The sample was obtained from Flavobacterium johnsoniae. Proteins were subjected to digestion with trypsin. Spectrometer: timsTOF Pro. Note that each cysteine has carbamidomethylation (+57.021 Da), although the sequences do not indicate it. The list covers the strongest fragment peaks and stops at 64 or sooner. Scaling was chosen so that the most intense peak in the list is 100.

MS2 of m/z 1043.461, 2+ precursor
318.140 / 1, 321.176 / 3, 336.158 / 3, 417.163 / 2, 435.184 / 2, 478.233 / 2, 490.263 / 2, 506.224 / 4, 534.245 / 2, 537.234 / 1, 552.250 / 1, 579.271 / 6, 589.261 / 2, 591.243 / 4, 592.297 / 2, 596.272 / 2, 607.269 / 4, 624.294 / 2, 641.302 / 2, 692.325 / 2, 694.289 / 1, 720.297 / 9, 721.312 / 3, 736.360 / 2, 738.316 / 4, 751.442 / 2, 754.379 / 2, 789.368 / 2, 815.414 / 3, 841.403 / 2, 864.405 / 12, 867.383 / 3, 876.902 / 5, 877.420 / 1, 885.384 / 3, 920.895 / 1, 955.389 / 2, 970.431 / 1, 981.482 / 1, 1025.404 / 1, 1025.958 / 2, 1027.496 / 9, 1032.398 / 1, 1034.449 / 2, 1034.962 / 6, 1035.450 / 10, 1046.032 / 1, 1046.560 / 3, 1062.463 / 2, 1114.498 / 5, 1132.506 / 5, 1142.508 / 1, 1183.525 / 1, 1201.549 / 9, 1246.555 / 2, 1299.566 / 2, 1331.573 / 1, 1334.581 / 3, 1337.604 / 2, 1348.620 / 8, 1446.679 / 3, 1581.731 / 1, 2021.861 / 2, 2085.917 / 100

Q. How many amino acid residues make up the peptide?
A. 20 residues in total.

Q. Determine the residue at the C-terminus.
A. Lysine (K).

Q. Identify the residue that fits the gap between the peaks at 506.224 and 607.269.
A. For a gap of 101.045, the match is threonine (T), with residue mass 101.048.

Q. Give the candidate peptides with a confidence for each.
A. FADTATMFSSYGDIGNSSSK (99%)

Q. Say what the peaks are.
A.
ion	m/z
y3+	321.176
y6+	579.271
y9+	864.405
y11+	1114.498
y12+	1201.549
y13+	1348.620
y17++	876.902
b4+	435.184
b5+	506.224
b6+	607.269
b7+	738.316
b8+	885.384
y8-H2O+	789.368
y12-H2O+	1183.525
y13-NH3+	1331.573
b6-H2O+	589.261
b7-H2O+	720.297
b8-H2O+	867.383
a5+	478.233
parent-H2O++	1034.449
parent-NH3++	1034.962
parent+	2085.917
Further peaks fit a co-eluting peptide: YTAYAALSNACLYEGTYR (2+), giving b3+ 336.158, b7+ 754.379, b8+ 841.403, y9+ 1132.506, y10+ 1246.555